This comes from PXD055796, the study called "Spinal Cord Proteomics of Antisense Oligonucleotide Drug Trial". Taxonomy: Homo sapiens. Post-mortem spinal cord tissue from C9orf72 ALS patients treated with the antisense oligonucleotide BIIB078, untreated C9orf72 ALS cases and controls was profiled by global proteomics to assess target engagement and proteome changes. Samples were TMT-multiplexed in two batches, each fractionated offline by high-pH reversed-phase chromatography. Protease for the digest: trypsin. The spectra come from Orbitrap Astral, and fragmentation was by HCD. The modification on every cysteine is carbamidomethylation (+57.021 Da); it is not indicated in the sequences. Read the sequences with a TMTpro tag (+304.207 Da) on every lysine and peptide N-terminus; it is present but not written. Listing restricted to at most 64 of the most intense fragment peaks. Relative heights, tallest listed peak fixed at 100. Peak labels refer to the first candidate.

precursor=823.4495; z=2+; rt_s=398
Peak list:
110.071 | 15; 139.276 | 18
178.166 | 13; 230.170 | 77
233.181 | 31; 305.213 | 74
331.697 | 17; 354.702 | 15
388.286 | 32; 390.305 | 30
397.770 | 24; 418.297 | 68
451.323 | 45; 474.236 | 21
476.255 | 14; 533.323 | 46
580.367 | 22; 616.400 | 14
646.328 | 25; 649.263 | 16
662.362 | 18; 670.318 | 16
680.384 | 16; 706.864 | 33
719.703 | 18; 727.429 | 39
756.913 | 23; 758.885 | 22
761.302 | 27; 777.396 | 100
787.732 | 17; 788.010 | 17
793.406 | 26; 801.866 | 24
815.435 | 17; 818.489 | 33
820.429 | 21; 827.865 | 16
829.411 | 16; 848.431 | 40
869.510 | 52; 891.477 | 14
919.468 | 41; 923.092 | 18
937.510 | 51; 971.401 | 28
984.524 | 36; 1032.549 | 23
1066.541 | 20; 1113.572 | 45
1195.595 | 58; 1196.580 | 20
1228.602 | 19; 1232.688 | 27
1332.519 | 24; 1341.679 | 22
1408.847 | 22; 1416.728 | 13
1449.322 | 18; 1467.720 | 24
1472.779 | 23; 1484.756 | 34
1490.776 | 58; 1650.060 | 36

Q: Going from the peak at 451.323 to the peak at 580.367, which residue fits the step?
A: The residue mass of glutamate (E) is 129.043, which matches the gap of 129.044.

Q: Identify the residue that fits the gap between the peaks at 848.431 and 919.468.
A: It works out to 71.037, which fits alanine (A) (residue mass 71.037).

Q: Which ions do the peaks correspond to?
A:
- 451.323: y1+
- 580.367: y2+
- 727.429: y3+
- 869.510: y5+
- 984.524: y6+
- 1113.572: y7+
- 1228.602: y8+
- 418.297: b1+
- 533.323: b2+
- 662.362: b3+
- 777.396: b4+
- 848.431: b5+
- 919.468: b6+
- 1066.541: b7+
- 1195.595: b8+
- 390.305: a1+
- 891.477: a6+
- 305.213: whole tag

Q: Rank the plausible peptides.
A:
  LDEDAAFEK [99%]

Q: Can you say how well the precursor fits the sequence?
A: The computed m/z is 823.4501; the error is therefore -0.7 ppm.

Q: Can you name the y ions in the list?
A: y1, y2, y3, y5, y6, y7 and y8.

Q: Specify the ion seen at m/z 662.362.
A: The ion observed at m/z 662.362 is b3+. It represents the first 3 residues (LDE), charge 1+.

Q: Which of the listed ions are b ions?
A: b1, b2, b3, b4, b5, b6, b7 and b8.